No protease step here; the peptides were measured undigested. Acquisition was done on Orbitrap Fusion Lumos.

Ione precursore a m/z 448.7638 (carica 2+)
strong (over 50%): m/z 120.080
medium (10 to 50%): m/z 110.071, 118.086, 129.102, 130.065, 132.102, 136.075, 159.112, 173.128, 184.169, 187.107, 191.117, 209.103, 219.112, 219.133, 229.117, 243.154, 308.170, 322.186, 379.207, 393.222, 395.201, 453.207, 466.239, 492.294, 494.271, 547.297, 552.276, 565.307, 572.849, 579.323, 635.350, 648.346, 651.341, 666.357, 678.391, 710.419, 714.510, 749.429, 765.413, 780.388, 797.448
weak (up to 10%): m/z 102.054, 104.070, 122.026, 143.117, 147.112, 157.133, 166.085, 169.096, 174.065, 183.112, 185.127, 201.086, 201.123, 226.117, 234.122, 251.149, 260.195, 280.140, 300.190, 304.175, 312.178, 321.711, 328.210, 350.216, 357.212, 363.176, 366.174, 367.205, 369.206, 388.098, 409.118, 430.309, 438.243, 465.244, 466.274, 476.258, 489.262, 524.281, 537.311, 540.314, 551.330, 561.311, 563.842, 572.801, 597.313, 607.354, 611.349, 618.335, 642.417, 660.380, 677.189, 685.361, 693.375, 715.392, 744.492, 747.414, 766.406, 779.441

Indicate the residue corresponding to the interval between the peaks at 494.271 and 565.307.
The two peaks differ by 71.036; this matches alanine (A), residue mass 71.037.

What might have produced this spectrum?
VSVAHALSL
Confidence: 0.99

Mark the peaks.
imm(H)	110.071
y1+	132.102
a2+	159.112
b2-H2O+	169.096
b2+	187.107
y2-H2O+	201.123
y2+	219.133
int AHA	280.140
int VAH	308.170
int HAL	322.186
b4+	357.212
int VAHA	379.207
int AHAL	393.222
int SVAH	395.201
a5+	466.274
b5-H2O+	476.258
b5+	494.271
a6+	537.311
y5+	540.314
b6-H2O+	547.297
b6+	565.307
y6+	611.349
b7-H2O+	660.380
b7+	678.391
y7+	710.419
b8-H2O+	747.414
y8-H2O+	779.441
y8+	797.448

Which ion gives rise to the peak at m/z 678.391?
The peak at m/z 678.391 is assigned to b7+, which represents the first 7 residues (VSVAHAL), charge 1+.

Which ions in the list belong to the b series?
b2, b4, b5, b6 and b7.